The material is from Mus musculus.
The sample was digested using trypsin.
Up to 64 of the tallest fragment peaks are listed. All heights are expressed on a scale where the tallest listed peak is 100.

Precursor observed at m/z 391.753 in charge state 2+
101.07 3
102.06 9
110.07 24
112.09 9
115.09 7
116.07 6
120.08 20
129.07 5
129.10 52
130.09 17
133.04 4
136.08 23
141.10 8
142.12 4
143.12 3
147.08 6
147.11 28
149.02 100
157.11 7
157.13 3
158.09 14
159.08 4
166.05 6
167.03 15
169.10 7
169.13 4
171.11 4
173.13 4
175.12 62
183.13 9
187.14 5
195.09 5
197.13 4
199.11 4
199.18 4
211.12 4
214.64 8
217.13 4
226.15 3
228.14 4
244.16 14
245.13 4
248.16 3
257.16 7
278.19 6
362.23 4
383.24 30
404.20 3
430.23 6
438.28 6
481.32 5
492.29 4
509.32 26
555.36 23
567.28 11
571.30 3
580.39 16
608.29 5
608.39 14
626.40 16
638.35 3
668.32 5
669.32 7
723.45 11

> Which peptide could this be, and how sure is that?
RAPLAVR
Chance of being right: 98%

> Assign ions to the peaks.
y1 at 175.12; y5 at 555.36; y5 2+ at 278.19; y6 at 626.40; b2 at 228.14; b4 at 438.28; b5 at 509.32; b6 at 608.39; y1-H2O at 157.11; y1-NH3 at 158.09; y2-NH3 at 257.16; b2-NH3 at 211.12; b5-NH3 at 492.29; a6 at 580.39; p-NH3 2+ at 383.24; imm(R-NH3) at 112.09

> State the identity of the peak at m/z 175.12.
Assignment for m/z 175.12: y1, i.e. the last residue (R), charge 1+.